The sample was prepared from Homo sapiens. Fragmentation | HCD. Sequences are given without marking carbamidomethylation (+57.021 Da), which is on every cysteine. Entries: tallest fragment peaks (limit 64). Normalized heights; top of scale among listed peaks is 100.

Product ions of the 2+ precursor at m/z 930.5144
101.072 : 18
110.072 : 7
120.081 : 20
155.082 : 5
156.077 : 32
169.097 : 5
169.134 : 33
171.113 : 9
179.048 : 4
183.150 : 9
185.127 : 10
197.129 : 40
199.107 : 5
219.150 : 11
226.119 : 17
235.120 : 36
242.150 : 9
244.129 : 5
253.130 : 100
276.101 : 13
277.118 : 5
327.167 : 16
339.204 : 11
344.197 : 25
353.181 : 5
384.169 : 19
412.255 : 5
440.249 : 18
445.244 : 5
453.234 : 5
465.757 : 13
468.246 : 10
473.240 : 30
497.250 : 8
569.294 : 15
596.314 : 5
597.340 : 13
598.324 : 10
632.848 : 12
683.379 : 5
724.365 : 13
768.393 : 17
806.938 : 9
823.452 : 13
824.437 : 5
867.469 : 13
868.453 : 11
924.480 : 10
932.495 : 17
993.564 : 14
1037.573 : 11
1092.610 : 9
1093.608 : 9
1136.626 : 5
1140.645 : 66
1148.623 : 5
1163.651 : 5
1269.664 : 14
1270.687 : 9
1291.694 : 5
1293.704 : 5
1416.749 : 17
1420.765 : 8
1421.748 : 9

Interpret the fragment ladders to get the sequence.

Precursor m/z 930.5144, charge 2+, neutral mass 1859.014 Da.

From a start of water plus a proton (19.018), the y ions read from the C-terminal end:
y1 156.077: +137.059 = H
y2 253.130: +97.053 = P
y3 384.169: +131.039 = M
y4 497.250: +113.081 = L/I
y5 596.314: +99.064 = V
y ion 823.452: +227.138 = a gap, perhaps A + R, or L/I + N, or Q + V
y ion 993.564: +170.112 = a gap, perhaps A + V, or G + L/I
y ion 1163.651: +170.087 = a gap, perhaps A + V, or G + L/I
y ion 1291.694: +128.043 = Q
How far from the last y ion to MH+? 568.33 = an open gap

From a start of one proton (1.007), the b ions read from the N-terminal end:
b2 199.107: +198.100 = a gap, perhaps P + T
b3 327.167: +128.060 = Q
b4 440.249: +113.082 = L/I
b5 569.294: +129.045 = E
b7 768.393: +199.099 = a gap, perhaps A + Q
b8 867.469: +99.076 = V
b9 924.480: +57.011 = G
b10 1037.573: +113.093 = L/I
b11 1136.626: +99.053 = V

Across the two ladders, b 768.393 to the complement of y 1163.651: 71.02 = A
Across the two ladders, b 1136.626 to the complement of y 596.314: 128.09 = possibly K

That gives {198.100}QLEQAVGLV{128.09}VLMPH; these steps do not settle the rest. Leu and Ile weigh the same, so both are written L.

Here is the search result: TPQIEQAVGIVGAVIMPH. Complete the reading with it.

Gap 198.100 -> TP (198.100)
Gap 128.09 -> GA (128.059)
Peptide mass: 1858.998 Da (calculated).

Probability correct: 90%
Interpreted peaks: y2 at 253.13, y2-H2O at 235.12, y1 at 156.08, y3 at 384.17, immonium Q at 101.07, b4 at 440.25, b7 at 768.39, b3 at 327.17, b5 at 569.29, y10 at 993.56, y8 at 823.45, b8 at 867.47, b10 at 1037.57, int. PQI at 339.20, int. PQIE at 468.25, b9 at 924.48, y11 13C at 1093.61, y11 at 1092.61, a2 at 171.11, y14 at 1420.77, y4 at 497.25, immonium H at 110.07, y12 at 1163.65, b2 at 199.11, y13 at 1291.69, y5 at 596.31, a4 at 412.26, b11 at 1136.63